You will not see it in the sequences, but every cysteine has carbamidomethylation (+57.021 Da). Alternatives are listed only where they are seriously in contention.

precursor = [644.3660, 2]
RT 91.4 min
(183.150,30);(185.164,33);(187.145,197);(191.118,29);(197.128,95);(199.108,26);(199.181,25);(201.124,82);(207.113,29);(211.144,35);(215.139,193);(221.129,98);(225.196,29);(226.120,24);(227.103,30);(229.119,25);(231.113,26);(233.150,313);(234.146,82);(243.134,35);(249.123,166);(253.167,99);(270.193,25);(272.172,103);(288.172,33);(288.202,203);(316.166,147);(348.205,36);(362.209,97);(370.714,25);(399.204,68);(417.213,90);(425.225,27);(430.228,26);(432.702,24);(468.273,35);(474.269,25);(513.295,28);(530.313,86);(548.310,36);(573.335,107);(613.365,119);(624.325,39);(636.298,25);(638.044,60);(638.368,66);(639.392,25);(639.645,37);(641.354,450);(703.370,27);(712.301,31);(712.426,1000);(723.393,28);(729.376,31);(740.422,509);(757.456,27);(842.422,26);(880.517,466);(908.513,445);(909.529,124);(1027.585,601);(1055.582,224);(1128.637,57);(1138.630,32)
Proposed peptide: LRGWQVPAFTL 99%
Elemental formula: C62H94N16O14 | Theoretical neutral mass: 1286.7135 Da | Observed mass: 1286.717 Da | Termini: one end was not made by the enzyme | Residues whose order the peaks leave open: L1-R2, G3-W4, P7-A8, T10-L11
Assignments: a6 = 712.426; a9 = 1027.585; b6 = 740.422; a8 = 880.517; b5 = 641.354; b8 = 908.513; y2 = 233.150; b9 = 1055.582; y2-H2O = 215.139; internal PAF = 316.166; b2-NH3 = 253.167; y3-H2O = 362.209; internal PAFT = 417.213; b5-NH3 = 624.325; y5 = 548.310; b4 = 513.295; b6-NH3 = 723.393; b6^2+ = 370.714; b2 = 270.193

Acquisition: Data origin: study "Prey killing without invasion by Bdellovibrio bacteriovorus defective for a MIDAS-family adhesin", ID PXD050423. Sample details: organism: Escherichia coli prey with Bdellovibrio bacteriovorus predator; strain: B. bacteriovorus HD100 Δbd0875 on E. coli S17-1; material: empty bdelloplasts enriched by Percoll gradient; genotype: predator deletion of bd0875 (MIDAS adhesin). The proteins underwent trypsin digestion. Instrument: Q Exactive (fragmentation by HCD).